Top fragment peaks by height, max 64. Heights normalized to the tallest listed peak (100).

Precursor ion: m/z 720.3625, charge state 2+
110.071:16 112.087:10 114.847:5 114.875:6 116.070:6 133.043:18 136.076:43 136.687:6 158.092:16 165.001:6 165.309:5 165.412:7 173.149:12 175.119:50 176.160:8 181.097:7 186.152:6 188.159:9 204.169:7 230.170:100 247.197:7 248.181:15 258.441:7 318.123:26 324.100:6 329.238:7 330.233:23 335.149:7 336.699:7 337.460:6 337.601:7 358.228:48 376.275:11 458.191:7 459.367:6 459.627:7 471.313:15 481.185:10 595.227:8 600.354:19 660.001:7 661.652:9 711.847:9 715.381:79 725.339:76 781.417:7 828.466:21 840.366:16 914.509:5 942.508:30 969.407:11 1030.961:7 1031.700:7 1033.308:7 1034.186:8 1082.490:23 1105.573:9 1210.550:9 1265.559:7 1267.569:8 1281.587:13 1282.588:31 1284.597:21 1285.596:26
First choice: (tmt)-QLEDLNYC(cam)R
Certainty: 99%
Next best: n/a
Chemical formula: C58[13C]4H99N16[15N]O20S
Mass error: +1.9 ppm
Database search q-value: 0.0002
Neutral mass: 1438.710 Da
Residues whose order the peaks leave open: none
Fragment assignments:
112.087,imm R-NH3
133.043,imm C(cam)
136.076,imm Y
158.092,y1-NH3
175.119,y1
230.170,whole tag
318.123,y2-NH3
324.100,internal YC(cam)
330.233,a1
335.149,y2
358.228,b1
471.313,b2
481.185,y3-NH3
595.227,y4-NH3
600.354,b3
711.847,precursor-NH3 2+
715.381,b4
725.339,y5
828.466,b5
840.366,y6
914.509,a6
942.508,b6
969.407,y7
1082.490,y8
1105.573,b7

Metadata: The sample analysed here came from Mus musculus. Experimental condition: material: primary lung fibroblasts; tmt channels: control, hypoosmotic, hyperosmotic, low temperature, high temperature (duplicates) mixed in one run. Digestion: trypsin. Acquisition details: instrument Q Exactive, fragmentation HCD.